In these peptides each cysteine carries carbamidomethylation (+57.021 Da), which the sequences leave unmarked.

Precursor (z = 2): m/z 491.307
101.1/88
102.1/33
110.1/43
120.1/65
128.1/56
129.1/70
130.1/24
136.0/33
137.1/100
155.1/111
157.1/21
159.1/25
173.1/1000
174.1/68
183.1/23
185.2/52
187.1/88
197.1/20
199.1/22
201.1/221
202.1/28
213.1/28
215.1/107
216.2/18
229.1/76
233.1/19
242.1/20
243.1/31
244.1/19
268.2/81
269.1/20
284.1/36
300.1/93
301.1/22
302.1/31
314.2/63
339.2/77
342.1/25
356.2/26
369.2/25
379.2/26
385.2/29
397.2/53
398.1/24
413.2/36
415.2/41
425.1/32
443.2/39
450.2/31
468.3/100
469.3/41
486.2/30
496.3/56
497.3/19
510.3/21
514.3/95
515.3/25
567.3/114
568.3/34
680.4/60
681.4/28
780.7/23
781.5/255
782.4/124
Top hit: TVTLVEAIK(+8.01)
Match confidence: 99%
PTMs: a heavy SILAC label on K9
Molecular formula: C38[13C]6H80N8[15N]2O14
Explained intensity: 62%
Backbone bonds with an ion: 7 of 8
Protein's organism: Homo sapiens
Neutral mass: 980.599 Da
Peaks accounted for:
y1-H2O 137.1
y1 155.1
a2 173.1
b2-H2O 183.1
b2 201.1
y2 268.2
b3 302.1
y3 339.2
b4-H2O 397.2
b4 415.2
y4-H2O 450.2
y4 468.3
y4 isotope 469.3
b5-H2O 496.3
b5 514.3
b5 isotope 515.3
y5 567.3
y5 isotope 568.3
y6 680.4
y6 isotope 681.4
y7 781.5
y7 isotope 782.4

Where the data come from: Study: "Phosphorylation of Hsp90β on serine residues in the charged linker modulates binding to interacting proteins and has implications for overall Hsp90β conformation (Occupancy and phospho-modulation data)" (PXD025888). The sample was sourced from Homo sapiens. Human Hsp90β phosphorylation at two linker serines was measured in cultured cell lines by targeted mass spectrometry, and compared across stresses, drugs and cellular compartments. Wild type and a non-phosphorylatable double alanine mutant were also compared for interacting proteins. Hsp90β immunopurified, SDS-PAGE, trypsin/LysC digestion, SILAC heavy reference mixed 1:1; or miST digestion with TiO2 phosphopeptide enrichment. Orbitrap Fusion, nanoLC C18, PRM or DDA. Source instrument: Orbitrap Fusion. Fragment tolerance: 0.5 m/z.